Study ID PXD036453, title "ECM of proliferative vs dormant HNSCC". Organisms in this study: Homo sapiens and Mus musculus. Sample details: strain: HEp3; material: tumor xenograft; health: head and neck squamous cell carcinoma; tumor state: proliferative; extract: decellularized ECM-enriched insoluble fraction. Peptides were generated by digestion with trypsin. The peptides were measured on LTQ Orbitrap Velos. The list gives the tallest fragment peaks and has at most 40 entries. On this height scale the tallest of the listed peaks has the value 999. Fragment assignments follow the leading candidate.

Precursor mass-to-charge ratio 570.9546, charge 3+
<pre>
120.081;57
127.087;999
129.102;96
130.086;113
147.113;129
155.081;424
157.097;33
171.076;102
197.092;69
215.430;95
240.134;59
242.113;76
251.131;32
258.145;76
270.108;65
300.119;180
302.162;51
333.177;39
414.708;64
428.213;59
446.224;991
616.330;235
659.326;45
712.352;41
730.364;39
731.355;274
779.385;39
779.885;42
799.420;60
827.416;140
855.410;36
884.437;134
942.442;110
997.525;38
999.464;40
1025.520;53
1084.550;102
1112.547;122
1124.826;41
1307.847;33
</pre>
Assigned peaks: 147.113 y1 +K, 333.177 y3 +GE, 446.224 y4 +P(ox), 616.330 y6 +GI, 155.081 b2 +GP, 242.113 b3 +S, 659.326 b7, 827.416 b9 +PA, 884.437 b10 +G, 129.102 y1-H2O, 130.086 y1-NH3, 258.145 y2-H2O, 428.213 y4-H2O, 127.087 a2, 799.420 a9, 171.076 internal P(ox)G, 300.119 internal P(ox)GE, 120.081 imm. F
Peptide candidates:
* GPSGFRGPAGPNGIP(ox)GEK (very likely)
Modified residues: oxidation on P15
Monoisotopic mass: 1709.8485 Da
Precursor error: -3.8 ppm
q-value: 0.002
Protein match: Collagen alpha-1(III) chain (Col3a1, P08121)
Residues: 485-502
Protein's organism: Mus musculus